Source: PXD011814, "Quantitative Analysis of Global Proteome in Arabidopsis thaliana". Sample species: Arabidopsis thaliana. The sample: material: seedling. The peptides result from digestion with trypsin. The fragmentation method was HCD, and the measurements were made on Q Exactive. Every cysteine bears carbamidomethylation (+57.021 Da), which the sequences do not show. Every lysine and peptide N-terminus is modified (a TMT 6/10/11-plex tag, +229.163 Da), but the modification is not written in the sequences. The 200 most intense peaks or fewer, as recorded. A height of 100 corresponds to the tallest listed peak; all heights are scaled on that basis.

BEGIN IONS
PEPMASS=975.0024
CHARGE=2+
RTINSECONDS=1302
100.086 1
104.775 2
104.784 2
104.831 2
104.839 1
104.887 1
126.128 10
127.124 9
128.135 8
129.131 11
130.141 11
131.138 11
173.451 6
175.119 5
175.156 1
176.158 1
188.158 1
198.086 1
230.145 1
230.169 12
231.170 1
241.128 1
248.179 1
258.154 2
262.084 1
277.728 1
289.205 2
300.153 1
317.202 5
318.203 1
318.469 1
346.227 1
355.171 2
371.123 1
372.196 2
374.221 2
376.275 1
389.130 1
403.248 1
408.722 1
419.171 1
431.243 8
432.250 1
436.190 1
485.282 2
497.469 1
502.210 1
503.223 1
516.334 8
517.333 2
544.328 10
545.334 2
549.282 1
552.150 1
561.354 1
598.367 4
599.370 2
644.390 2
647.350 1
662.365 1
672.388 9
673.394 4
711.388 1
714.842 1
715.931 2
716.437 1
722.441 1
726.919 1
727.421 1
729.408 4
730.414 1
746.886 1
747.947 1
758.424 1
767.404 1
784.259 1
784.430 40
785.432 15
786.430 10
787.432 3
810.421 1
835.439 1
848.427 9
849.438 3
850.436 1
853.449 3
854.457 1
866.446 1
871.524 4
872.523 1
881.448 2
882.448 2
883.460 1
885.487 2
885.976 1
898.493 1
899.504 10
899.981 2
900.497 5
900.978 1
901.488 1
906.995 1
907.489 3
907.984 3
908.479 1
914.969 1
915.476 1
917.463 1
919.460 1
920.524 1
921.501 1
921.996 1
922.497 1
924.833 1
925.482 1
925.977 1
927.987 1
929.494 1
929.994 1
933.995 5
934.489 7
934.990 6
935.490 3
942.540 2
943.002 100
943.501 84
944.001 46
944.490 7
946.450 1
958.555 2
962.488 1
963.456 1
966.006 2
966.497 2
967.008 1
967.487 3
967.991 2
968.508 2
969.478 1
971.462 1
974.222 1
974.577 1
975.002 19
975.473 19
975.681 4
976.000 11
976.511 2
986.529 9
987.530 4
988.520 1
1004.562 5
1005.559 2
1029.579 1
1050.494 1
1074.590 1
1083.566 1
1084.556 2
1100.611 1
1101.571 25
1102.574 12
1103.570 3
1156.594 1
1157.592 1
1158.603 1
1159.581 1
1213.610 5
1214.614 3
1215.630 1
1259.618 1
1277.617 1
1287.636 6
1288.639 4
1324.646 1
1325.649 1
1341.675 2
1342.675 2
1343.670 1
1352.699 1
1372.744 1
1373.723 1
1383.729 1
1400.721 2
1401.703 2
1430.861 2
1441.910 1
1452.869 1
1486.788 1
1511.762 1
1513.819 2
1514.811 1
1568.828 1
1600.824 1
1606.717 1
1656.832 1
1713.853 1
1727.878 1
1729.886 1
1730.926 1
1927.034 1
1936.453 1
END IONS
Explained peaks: 175.119: y1 | 549.282: y4 | 662.365: y5 | 848.427: y7 | 963.456: y8 | 1050.494: y9 | 1277.617: y12 | 317.202: b1 | 374.221: b2 | 431.243: b3 | 544.328: b4 | 672.388: b5 | 729.408: b6 | 1101.571: b10 | 1158.603: b11 | 1287.636: b12 | 1400.721: b13 | 1513.819: b14 | 258.154: y2-CH4SO | 372.196: y3-CH4SO | 419.171: y3-NH3 | 485.282: y4-CH4SO | 598.367: y5-CH4SO | 784.430: y7-CH4SO | 1156.594: y11-CH4SO | 1213.610: y12-CH4SO | 1341.675: y13-CH4SO | 1083.566: b10-H2O | 1084.556: b10-NH3 | 289.205: a1 | 346.227: a2 | 403.248: a3 | 516.334: a4 | 644.390: a5 | 943.002: p-CH4SO²⁺ | 975.002: p²⁺ | 300.153: internal GEI | 389.130: internal SN[+0.9840]GE | 230.169: cleaved tag | 126.128: reporter ion | 127.124: reporter ion | 128.135: reporter ion | 129.131: reporter ion | 130.141: reporter ion | 131.138: reporter ion | 231.170: cleaved tag+i | 318.203: b1+i | 432.250: b3+i | 517.333: a4+i | 545.334: b4+i | 599.370: y5-CH4SO+i | 673.394: b5+i | 730.414: b6+i | 785.432: y7-CH4SO+i | 786.430: y7-CH4SO+2i | 787.432: y7-CH4SO+3i | 849.438: y7+i | 850.436: y7+2i | 943.501: p-CH4SO²⁺+i | 944.001: p-CH4SO²⁺+2i | 1102.574: b10+i | 1103.570: b10+2i | 1157.592: y11-CH4SO+i | 1214.614: y12-CH4SO+i | 1288.639: b12+i | 1342.675: y13-CH4SO+i | 1343.670: y13-CH4SO+2i | 1514.811: b14+i
Matches:
1. SGGIQGGISN[+0.9840]GEIINM[+15.9949]R (very high, 99%)
Formula: C77[13C]4H138N23[15N]O29S; Monoisotopic mass: 1947.9887 Da; Matched intensity: 71%; Cleavages seen: 14 of 16; Measured neutral mass: 1947.990 Da